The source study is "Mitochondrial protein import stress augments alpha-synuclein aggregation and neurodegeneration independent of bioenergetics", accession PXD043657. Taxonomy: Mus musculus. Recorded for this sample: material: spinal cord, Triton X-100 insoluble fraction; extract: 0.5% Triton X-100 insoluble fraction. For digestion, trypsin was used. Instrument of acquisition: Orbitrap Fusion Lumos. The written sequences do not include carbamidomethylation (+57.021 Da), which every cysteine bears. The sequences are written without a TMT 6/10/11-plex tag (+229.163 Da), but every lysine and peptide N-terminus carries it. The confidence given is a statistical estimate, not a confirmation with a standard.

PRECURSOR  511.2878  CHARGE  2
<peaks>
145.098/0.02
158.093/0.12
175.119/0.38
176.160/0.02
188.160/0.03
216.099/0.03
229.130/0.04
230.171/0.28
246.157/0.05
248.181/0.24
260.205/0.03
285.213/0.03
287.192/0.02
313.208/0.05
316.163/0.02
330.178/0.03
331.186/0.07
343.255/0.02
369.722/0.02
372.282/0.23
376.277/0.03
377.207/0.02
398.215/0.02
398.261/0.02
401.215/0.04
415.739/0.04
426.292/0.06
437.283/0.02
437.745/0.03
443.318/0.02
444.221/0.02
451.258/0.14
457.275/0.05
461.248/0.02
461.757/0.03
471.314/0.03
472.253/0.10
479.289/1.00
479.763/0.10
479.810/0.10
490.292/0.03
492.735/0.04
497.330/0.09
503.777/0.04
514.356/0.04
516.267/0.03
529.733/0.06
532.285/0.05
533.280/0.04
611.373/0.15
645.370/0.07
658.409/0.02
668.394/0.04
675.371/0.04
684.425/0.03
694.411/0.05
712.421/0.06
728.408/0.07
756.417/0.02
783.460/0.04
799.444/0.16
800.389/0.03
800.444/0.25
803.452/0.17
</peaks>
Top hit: M[+15.9949]IANTAR (prob. 0.99)
Modifications: oxidation on M1
Formula: C39[13C]4H77N12[15N]O13S
Monoisotopic mass: 1020.5589 Da
Precursor error: +2.1 ppm
Bond coverage: 6 of 6
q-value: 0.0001
Fragment assignments: parent-CH4SO++ at 479.289 | y1 at 175.119 | tag ion at 230.171 | b4-CH4SO at 611.373 | y1-NH3 at 158.093 | b3-CH4SO at 497.330 | y6 at 645.370 | b2-CH4SO at 426.292 | b5-CH4SO at 712.421 | y5 at 532.285 | y2 at 246.157 | b6-CH4SO at 783.460 | b4 at 675.371 | y2-NH3 at 229.130 | b2 at 490.292 | y3-NH3 at 330.178 | y4 at 461.248 | y4-NH3 at 444.221 | b1 at 377.207